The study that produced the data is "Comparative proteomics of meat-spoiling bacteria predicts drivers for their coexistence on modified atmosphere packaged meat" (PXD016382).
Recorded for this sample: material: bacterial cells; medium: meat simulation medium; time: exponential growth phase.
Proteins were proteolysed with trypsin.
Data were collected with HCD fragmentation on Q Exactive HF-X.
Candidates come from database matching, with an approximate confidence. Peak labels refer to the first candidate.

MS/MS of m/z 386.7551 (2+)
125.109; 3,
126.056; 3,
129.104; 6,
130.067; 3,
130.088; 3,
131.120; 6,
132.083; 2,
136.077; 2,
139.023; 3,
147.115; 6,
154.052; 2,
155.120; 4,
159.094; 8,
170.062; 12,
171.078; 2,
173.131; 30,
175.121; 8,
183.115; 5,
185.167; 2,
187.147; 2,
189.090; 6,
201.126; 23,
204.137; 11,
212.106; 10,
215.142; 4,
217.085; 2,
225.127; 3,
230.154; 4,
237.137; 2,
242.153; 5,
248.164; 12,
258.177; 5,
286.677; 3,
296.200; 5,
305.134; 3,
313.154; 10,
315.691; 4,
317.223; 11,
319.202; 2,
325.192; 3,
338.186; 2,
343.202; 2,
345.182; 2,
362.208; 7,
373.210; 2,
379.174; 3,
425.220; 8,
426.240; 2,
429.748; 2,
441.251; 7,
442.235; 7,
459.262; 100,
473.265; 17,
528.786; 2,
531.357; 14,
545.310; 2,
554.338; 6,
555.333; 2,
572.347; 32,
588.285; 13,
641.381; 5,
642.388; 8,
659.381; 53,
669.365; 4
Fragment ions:
147.115  y1 +K
204.137  y2 +G
317.223  y3 +I
531.357  y5 +TI
242.153  b2 +IQ
343.202  b3 +T
129.104  y1-H2O
130.088  y1-NH3
642.388  y6-NH3
225.127  b2-NH3
325.192  b3-H2O
ID: IQTIIGK
Conf.: 90%
Formula: C35H65N9O10
Monoisotopic mass: 771.4854 Da
Mass error: +13.2 ppm
Bond coverage: 5 of 6
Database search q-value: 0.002
Observed mass: 771.496 Da
Order not fixed by the main ion series: I1-Q2